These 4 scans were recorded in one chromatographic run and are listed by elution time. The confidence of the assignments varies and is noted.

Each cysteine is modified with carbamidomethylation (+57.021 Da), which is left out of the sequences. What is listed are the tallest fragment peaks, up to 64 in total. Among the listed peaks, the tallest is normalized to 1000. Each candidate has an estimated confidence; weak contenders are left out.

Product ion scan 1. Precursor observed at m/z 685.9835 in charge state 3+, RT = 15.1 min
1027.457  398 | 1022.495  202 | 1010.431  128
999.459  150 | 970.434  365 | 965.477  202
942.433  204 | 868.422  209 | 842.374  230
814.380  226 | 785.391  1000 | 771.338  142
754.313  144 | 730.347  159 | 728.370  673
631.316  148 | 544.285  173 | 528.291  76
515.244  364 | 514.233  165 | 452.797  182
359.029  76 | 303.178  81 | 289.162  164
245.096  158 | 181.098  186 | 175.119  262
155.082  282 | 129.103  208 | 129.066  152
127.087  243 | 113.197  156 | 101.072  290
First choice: QGDRGEAGAQGPM(ox)GPSGP(ox)AGAR
Estimated confidence: less likely
Also possible: QGDRGEAGAQGP(ox)MGPSGP(ox)AGAR, less likely
Localization is not certain.
Assignments (first sequence): 785.391 y9 | 728.370 y8 | 1027.457 b11 | 970.434 b10 | 515.244 y11++ | 101.072 a1 | 155.082 int(GP) | 175.119 y1 | 127.087 int(GP-CO) | 842.374 b9 | 814.380 a9 | 965.477 y11-CH4SO | 1022.495 y12-CH4SO | 544.285 y6 | 514.233 b5 | 245.096 int(PM(ox)) | 129.066 int(AG) | 999.459 a11 | 631.316 y7 | 754.313 b8-NH3 | 771.338 b8 | 1010.431 b11-NH3 | 303.178 y3

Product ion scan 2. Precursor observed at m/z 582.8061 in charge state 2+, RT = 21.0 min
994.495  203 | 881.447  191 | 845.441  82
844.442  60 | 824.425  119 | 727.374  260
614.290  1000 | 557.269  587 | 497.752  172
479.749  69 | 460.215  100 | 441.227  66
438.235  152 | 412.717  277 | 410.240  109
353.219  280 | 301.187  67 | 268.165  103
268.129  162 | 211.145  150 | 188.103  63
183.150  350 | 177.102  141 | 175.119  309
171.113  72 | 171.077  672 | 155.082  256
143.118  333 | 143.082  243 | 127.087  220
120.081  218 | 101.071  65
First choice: GLP(ox)GPLGPP(ox)GDR
Estimated confidence: more likely than not
Also possible: n/a
Assignments: 614.290 y6 | 171.077 int(P(ox)G) | 557.269 y5 | 183.150 int(PL-CO) | 143.118 a2 | 175.119 y1 | 412.717 y8++ | 727.374 y7 | 155.082 int(GP) | 143.082 int(P(ox)G-CO) | 127.087 int(GP-CO) | 994.495 y10 | 881.447 y9 | 497.752 y10++ | 268.129 int(P(ox)GP) | 438.235 b5 | 211.145 int(PL) | 824.425 y8 | 410.240 a5 | 268.165 int(GPL) | 460.215 y4 | 171.113 b2 | 441.227 y9++

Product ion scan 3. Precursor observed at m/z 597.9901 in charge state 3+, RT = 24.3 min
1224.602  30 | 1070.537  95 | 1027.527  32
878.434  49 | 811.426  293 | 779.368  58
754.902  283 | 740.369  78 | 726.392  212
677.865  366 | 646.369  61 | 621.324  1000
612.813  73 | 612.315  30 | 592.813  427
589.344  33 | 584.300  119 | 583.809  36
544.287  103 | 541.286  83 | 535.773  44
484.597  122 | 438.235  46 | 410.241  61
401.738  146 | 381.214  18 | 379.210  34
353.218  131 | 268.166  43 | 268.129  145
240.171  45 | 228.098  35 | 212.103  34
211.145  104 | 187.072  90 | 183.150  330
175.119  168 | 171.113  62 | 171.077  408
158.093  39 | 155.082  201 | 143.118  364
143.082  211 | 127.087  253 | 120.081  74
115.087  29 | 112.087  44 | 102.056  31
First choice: GLP(ox)GPLGPP(ox)GDRGPIGFR
Estimated confidence: more likely than not
Also possible: n/a
Assignments: 621.324 y12++ | 592.813 y11++ | 171.077 int(P(ox)G) | 677.865 y13++ | 143.118 a2 | 183.150 int(PL-CO) | 811.426 y16++ | 754.902 y15++ | 127.087 int(GP-CO) | 726.392 y14++ | 143.082 int(P(ox)G-CO) | 155.082 int(GP) | 175.119 y1 | 401.738 y7++ | 268.129 int(P(ox)GP) | 584.300 y11-NH3++ | 211.145 int(PL) | 544.287 y10++ | 1070.537 y10-NH3 | 541.286 y16+++ | 120.081 imm. F | 612.813 y12-NH3++ | 171.113 b2 | 646.369 y6 | 410.241 a5 | 438.235 b5 | 535.773 y10-NH3++ | 112.087 imm. R-NH3 | 268.166 int(GPL) | 158.093 y1-NH3 | 583.809 y11-H2O++ | 379.210 y3 | 589.344 y5 | 1224.602 y12-NH3 | 612.315 y12-H2O++ | 381.214 int(LP(ox)GP)

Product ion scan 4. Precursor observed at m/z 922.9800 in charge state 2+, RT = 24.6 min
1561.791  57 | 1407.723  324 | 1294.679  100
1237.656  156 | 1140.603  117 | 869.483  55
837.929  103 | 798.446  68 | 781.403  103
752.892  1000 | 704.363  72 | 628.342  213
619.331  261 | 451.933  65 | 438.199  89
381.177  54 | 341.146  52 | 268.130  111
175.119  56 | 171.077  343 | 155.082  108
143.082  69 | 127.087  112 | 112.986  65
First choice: GIP(ox)GPP(ox)GPP(ox)GTAGLPGELGR
Estimated confidence: more likely than not
Also possible: n/a
Assignments: 752.892 y16++ | 171.077 int(P(ox)G) | 1407.723 y15 | 619.331 y13++ | 628.342 y6 | 1237.656 y13 | 1140.603 y12 | 127.087 int(GP-CO) | 268.130 int(P(ox)GP) | 155.082 int(GP) | 781.403 y17++ | 837.929 y18++ | 1294.679 y14 | 438.199 int(P(ox)GPP(ox)G) | 704.363 y15++ | 143.082 int(P(ox)G-CO) | 798.446 y8 | 1561.791 y17 | 175.119 y1 | 869.483 y9 | 381.177 int(P(ox)GPP(ox))

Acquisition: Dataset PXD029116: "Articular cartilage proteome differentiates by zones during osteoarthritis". Sampled organism(s): Homo sapiens. Conditions of this sample: material: articular cartilage; extract: middle zone. Digestion protease: trypsin. These spectra were measured on Q Exactive.